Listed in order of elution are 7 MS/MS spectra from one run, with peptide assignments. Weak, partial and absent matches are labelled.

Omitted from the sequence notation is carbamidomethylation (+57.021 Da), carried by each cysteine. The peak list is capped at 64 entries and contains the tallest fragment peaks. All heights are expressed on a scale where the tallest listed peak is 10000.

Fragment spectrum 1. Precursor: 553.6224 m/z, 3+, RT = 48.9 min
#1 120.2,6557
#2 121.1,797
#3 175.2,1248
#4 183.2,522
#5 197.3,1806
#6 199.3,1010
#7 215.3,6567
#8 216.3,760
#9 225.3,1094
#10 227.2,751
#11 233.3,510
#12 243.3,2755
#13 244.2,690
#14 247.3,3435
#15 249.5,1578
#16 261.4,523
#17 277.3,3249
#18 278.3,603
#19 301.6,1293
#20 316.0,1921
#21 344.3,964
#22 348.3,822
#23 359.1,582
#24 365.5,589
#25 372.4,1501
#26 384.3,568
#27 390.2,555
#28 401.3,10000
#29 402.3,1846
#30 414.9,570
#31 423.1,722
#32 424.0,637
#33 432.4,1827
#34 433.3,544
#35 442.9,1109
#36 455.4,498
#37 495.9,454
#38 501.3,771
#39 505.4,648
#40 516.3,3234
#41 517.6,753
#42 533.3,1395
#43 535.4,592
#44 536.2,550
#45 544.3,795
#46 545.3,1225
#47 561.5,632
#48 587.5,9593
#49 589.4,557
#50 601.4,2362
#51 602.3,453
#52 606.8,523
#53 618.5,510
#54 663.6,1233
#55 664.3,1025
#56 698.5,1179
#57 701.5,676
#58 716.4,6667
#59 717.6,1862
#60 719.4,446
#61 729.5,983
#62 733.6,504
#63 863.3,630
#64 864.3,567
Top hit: KLIVM[Oxidation]DNLGPEQER isolated at M+1
Chance of being right: 0.35
Alternatives: KLIVM[Oxidation]DN[Deamidated]LGPEQER 0.15; KLIVM[Oxidation]DNLGPEQ[Deamidated]ER 0.10; LTFQAGDPYYISKR 0.05
Fragment assignments under the best match:
ion	m/z
y1	175.2
b2-NH3	225.3
b5^2	301.6
y7^2	414.9
y3	432.4
y3 iso1	433.3
y4-NH3	544.3
y4	561.5
b5	601.4
b5 iso1	602.3
b6-H2O or y6-NH3	698.5
b6	716.4
b6 iso1	717.6

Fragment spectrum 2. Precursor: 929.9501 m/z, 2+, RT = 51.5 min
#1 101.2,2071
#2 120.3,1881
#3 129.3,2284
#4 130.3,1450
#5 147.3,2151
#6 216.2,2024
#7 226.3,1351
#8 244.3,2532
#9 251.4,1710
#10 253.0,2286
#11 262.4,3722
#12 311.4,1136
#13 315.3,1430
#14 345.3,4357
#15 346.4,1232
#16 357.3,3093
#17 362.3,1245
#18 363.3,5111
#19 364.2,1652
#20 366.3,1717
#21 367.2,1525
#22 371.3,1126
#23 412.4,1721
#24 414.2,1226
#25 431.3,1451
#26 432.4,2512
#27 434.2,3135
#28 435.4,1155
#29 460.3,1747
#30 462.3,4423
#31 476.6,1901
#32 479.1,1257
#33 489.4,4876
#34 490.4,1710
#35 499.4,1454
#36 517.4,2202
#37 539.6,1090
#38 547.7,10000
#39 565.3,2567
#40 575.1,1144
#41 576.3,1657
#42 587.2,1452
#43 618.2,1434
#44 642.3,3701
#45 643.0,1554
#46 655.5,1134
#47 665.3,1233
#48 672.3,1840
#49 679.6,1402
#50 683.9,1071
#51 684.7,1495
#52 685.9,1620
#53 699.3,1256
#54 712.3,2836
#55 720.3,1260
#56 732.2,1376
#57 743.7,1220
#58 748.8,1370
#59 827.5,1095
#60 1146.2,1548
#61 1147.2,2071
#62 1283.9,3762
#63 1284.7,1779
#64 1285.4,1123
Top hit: FSQVLHDIGENEGGIDK isolated at M+1
Chance of being right: 0.70
Alternatives: FSQVLHDIGEN[Deamidated]EGGIDK 0.10
Fragment assignments under the best match:
ion	m/z
y1-H2O	129.3
y1	147.3
y2-H2O	244.3
y2	262.4
b3-H2O	345.3
y3-H2O	357.3
b3	363.3
b3 iso1	364.2
y8^2	431.3
y4	432.4
b4	462.3
y5	489.4
y5 iso1	490.4
y12^2	642.3
b7	827.5
y12	1283.9
y12 iso1	1284.7

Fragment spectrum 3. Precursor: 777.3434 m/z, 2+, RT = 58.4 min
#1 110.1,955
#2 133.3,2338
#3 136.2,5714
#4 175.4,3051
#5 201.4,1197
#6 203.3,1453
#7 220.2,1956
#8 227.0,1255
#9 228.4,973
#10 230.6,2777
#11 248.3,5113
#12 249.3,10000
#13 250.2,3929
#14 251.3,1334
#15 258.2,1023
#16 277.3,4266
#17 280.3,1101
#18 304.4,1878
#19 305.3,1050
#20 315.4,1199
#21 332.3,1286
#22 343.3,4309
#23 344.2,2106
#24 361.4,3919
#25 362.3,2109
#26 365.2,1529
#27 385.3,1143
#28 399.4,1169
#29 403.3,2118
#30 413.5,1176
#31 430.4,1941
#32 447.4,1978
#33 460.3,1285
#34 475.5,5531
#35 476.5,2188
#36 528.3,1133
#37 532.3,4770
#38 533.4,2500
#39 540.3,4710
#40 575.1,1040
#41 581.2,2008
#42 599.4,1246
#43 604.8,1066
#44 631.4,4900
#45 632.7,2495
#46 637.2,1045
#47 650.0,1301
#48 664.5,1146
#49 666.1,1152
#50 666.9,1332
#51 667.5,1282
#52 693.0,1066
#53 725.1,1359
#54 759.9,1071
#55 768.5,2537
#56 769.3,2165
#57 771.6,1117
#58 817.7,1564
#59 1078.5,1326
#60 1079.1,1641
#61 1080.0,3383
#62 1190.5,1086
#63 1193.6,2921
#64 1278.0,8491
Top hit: none found

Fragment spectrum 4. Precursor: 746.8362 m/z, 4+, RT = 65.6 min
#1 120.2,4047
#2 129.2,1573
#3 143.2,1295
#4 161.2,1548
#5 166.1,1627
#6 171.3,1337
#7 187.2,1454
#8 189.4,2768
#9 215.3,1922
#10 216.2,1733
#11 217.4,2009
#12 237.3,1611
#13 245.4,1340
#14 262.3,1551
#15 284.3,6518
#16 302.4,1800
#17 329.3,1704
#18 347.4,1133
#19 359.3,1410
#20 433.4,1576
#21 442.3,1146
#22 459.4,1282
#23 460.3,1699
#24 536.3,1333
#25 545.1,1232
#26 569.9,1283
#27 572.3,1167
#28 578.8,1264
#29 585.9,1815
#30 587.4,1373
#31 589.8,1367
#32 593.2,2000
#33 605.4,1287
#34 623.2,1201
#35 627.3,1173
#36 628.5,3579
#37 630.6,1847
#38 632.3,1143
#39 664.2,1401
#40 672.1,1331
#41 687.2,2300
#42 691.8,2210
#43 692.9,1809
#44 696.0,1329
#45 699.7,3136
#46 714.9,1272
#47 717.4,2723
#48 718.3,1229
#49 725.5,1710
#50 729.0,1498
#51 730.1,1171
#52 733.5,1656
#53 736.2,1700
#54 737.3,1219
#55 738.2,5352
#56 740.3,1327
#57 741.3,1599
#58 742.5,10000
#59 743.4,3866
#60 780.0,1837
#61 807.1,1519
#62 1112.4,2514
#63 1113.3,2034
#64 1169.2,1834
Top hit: STLMNTLFNTTFETEEASHHEECVR isolated at M+1
Chance of being right: 0.65
Alternatives: STLMNTLFN[Deamidated]TTFETEEASHHEECVR 0.15
Fragment assignments under the best match:
ion	m/z
immonium F	120.2
a2	161.2
b2	189.4
b3-H2O	284.3
b3	302.4
b4	433.4
a7 or y12-H2O^2	733.5
y13^2	807.1
y18^2	1112.4

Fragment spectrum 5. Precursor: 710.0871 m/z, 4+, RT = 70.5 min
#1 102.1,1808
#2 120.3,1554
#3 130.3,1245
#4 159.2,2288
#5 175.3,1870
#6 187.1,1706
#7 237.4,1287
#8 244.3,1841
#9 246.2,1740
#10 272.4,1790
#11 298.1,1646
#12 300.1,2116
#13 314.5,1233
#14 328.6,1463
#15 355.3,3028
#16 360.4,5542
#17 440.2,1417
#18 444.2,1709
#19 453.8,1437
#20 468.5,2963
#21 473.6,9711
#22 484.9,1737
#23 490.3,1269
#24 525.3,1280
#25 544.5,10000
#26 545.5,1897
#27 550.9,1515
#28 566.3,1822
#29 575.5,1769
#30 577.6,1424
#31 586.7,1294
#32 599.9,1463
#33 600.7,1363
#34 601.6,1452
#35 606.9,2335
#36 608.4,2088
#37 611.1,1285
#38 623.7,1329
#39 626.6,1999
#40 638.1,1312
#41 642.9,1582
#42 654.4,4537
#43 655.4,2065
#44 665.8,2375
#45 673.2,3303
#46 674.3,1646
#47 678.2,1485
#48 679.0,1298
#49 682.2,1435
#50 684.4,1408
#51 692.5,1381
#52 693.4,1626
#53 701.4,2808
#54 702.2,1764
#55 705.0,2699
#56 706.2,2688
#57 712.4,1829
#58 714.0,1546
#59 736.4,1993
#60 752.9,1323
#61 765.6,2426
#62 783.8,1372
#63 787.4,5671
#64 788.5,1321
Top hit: PAWLWGAEMGANEHGVCIANEAINAR
Chance of being right: 0.99
Alternatives: none
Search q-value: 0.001
Fragment assignments:
ion	m/z
immonium W	159.2
y1	175.3
y2	246.2
b3	355.3
y3	360.4
b4	468.5
y4	473.6
y5	544.5
y5 iso1	545.5
b5	654.4
b5 iso1	655.4
y6	673.2
y6 iso1	674.3
y7	787.4
y7 iso1	788.5

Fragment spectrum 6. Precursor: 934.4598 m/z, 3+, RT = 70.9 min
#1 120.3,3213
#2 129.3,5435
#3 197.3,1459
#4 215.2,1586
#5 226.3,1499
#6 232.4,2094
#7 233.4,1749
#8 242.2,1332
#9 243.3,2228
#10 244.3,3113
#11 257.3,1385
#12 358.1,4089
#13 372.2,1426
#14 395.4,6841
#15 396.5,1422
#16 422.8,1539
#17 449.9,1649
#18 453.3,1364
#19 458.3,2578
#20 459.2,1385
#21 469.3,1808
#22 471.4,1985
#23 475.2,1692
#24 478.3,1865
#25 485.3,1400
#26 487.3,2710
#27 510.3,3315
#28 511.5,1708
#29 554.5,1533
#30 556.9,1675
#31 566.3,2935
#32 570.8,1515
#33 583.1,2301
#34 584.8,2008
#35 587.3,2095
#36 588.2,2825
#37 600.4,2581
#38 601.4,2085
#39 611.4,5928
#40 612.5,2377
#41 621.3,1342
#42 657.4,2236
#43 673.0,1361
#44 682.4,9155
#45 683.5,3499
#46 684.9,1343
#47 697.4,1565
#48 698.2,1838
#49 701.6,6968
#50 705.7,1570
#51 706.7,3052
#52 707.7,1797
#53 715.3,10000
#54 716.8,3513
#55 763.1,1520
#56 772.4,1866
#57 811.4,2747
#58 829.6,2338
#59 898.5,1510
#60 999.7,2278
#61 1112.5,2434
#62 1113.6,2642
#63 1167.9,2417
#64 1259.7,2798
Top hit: KLSEEEILENQDLFLTSEATDYGR isolated at M+1
Chance of being right: 0.85
Alternatives: none
Fragment assignments:
ion	m/z
immonium F	120.3
y2-NH3	215.2
y2	232.4
b2	242.2
y3	395.4
y3 iso1	396.5
y8^2	449.9
b4	458.3
y4	510.3
y10^2	556.9
b5	587.3
y5	611.4
y5 iso1	612.5
b11^2	657.4
y6	682.4
y6 iso1	683.5
b12^2	715.3
y7	811.4
b7	829.6
y8	898.5
y9	999.7
y10	1112.5
y11	1259.7

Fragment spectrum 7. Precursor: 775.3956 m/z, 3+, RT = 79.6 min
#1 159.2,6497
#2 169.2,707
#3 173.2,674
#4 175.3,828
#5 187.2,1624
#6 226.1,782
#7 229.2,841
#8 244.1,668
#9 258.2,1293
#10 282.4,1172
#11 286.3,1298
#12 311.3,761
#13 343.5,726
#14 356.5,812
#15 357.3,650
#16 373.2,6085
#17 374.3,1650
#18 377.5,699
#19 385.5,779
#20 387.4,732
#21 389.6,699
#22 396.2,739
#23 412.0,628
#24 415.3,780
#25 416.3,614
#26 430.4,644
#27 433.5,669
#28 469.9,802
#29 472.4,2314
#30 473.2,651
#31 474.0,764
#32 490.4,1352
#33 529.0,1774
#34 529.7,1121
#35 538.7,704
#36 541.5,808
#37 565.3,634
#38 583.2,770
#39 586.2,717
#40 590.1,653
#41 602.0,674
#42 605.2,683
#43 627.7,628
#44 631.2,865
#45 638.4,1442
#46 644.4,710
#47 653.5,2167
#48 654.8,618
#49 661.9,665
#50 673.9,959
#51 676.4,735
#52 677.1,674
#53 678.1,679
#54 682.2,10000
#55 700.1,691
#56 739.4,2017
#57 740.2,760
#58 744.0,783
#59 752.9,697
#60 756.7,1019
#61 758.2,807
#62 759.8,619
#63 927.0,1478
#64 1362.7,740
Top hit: DAWVFGGIDPQSGAAVVHEIVR isolated at M+1
Chance of being right: 0.55
Alternatives: DAWVFGGIDPQ[Deamidated]SGAAVVHEIVR 0.15
Fragment assignments under the best match:
ion	m/z
immonium W	159.2
b2-H2O	169.2
y1	175.3
b2	187.2
b3	373.2
b3 iso1	374.3
y3	387.4
b4	472.4
y5	653.5
b6	676.4
y13^2	682.2
y14^2	739.4
y18^2	927.0

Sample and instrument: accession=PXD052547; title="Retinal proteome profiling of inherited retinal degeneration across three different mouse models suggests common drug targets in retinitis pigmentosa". The sample derives from Mus musculus. The study profiles the retinal proteome of three inherited retinal degeneration mouse models (rd10, RhoP23H/WT and Rpe65 knockout) against age- and sex-matched wild-type mice to find shared disease pathways and drug targets in retinitis pigmentosa. Cohorts were raised at two institutions and measured in three facilities with data-dependent or data-independent acquisition. The runs here are P23H heterozygous retinas from one data-dependent acquisition cohort. Proteins were cut into peptides with trypsin. MS/MS on Orbitrap Fusion Lumos, fragmentation by HCD. MS2 resolution: low (0.5 m/z tolerance).